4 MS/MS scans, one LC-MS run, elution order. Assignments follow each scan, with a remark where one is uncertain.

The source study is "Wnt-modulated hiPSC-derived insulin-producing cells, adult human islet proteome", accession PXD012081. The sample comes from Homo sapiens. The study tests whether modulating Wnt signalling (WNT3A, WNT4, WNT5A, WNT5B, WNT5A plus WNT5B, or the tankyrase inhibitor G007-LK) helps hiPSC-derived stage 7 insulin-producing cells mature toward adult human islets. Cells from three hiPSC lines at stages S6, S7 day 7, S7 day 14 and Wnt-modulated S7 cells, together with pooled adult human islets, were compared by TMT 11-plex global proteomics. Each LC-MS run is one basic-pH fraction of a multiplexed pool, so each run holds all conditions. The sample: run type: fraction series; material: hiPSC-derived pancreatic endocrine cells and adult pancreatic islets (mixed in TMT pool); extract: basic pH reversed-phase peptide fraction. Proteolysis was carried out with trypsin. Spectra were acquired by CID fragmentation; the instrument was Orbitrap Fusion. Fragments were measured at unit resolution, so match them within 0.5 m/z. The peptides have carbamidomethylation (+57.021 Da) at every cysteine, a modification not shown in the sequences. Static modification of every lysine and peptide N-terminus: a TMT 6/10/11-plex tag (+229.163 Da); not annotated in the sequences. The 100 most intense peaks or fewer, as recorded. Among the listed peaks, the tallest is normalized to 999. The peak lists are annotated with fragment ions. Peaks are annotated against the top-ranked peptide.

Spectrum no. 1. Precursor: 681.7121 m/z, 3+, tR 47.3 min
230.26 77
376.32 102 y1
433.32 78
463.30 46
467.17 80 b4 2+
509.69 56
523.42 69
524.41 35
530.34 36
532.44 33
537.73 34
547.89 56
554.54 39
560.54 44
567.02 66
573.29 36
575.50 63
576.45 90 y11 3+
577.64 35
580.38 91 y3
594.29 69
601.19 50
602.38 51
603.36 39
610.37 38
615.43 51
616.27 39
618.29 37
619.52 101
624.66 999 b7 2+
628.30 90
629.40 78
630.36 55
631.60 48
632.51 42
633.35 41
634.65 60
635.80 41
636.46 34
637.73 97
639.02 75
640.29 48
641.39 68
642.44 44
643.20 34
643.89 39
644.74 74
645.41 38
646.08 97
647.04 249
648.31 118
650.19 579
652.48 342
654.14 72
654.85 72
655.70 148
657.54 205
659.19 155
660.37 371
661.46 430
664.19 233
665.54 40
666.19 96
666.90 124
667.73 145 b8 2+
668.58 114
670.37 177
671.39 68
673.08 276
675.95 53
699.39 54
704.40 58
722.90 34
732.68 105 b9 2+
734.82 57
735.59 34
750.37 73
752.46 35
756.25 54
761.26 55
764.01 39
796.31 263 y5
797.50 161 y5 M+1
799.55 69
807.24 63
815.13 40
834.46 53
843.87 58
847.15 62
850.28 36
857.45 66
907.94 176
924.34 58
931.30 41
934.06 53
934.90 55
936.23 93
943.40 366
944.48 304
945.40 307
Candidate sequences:
* SEEKISDSEGFK	98%

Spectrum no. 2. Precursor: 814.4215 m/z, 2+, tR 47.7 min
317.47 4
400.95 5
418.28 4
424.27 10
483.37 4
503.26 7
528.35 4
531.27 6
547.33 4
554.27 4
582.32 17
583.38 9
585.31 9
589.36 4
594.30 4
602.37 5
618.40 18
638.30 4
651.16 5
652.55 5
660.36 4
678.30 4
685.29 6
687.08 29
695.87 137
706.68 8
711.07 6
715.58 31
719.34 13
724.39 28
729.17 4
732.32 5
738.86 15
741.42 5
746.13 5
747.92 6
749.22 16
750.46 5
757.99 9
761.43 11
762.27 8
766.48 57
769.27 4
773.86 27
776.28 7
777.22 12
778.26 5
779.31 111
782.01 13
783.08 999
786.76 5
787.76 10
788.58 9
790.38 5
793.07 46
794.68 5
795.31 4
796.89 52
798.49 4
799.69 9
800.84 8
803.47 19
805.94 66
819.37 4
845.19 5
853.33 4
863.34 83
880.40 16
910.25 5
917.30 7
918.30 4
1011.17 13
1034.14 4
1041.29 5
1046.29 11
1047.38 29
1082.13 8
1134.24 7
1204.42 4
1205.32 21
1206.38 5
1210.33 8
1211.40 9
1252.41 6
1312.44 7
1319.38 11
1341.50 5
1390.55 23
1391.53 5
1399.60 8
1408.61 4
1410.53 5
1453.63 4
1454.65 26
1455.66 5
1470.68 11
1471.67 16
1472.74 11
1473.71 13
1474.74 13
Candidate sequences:
* STGNTQVEYMIR	60%

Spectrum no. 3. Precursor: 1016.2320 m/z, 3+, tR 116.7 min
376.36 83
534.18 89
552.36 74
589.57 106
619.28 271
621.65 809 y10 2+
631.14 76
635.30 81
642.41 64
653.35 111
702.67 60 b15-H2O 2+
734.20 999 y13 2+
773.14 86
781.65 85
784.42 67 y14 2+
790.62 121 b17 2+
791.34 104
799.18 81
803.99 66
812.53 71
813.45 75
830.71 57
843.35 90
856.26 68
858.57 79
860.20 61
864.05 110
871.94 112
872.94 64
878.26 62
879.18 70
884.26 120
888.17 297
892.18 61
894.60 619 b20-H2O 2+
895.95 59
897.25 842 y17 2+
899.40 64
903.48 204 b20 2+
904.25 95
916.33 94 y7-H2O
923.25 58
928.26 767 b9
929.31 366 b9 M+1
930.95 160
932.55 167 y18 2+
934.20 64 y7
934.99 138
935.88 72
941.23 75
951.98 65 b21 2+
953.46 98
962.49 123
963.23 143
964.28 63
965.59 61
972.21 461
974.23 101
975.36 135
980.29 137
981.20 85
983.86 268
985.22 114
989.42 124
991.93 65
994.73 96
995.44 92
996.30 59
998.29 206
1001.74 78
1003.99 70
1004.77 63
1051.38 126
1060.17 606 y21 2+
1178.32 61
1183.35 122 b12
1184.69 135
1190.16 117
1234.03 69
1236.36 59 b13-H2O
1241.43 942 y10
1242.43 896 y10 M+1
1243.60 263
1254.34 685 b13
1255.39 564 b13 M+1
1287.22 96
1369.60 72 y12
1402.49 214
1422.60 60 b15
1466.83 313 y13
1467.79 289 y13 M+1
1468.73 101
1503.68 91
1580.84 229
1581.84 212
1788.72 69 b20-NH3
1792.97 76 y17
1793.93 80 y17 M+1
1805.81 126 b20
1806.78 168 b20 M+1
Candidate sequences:
* GAAAAATGQPGTAPAGTPGAPPLAGM(ox)AIVK	90%

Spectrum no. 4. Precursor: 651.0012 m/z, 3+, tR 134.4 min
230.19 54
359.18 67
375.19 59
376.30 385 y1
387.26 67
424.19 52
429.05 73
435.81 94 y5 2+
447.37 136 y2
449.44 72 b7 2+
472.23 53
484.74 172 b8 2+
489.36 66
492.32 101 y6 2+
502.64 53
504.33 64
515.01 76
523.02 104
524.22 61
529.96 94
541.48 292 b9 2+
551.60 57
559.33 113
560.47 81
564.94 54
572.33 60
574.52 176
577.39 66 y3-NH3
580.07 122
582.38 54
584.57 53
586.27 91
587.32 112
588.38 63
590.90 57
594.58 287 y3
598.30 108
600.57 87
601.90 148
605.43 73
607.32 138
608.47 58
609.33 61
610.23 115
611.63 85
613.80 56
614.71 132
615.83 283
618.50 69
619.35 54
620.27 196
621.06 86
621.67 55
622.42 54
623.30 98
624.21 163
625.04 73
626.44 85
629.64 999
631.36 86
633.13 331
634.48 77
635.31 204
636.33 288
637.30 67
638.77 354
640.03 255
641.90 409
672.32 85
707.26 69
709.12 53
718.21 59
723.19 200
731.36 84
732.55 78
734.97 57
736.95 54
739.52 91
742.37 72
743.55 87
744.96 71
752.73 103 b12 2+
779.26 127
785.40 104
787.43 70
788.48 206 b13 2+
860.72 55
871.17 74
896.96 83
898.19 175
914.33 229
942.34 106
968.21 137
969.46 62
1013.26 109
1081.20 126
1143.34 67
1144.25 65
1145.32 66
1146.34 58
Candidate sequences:
* GPDDDPAALFEM(ox)AK	90%